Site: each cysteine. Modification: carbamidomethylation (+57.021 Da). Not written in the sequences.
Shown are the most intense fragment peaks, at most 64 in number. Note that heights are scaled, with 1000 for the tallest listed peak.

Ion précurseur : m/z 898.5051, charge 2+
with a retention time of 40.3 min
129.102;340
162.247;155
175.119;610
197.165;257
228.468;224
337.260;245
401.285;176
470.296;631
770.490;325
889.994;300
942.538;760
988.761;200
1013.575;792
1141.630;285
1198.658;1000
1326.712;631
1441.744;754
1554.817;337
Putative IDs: {"KLLDQGQAGDNVGVLLR": 0.99}
Formula: C77H134N24O25
Share of listed intensity explained: 85%
Bond coverage: 10 of 16
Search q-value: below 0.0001
Protein's organism: Caulobacter vibrioides
Observed mass: 1794.996 Da
Stretches of unproven order: K1-L2, G9-D10, N11-V14
Peak identities:
1198.66	y12
1013.58	y10
942.54	y9
1441.74	y14
1326.71	y13
470.30	b4
175.12	y1
1554.82	y15
770.49	y7
889.99	parent-NH3²⁺
1141.63	y11
337.26	b3-H2O
401.29	y3

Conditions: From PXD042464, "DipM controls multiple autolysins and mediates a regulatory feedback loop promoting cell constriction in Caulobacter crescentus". The specimen is from Caulobacter vibrioides. The protein sample was treated with trypsin for digestion. The mass spectrometer used was Q Exactive Plus, with HCD as the fragmentation method.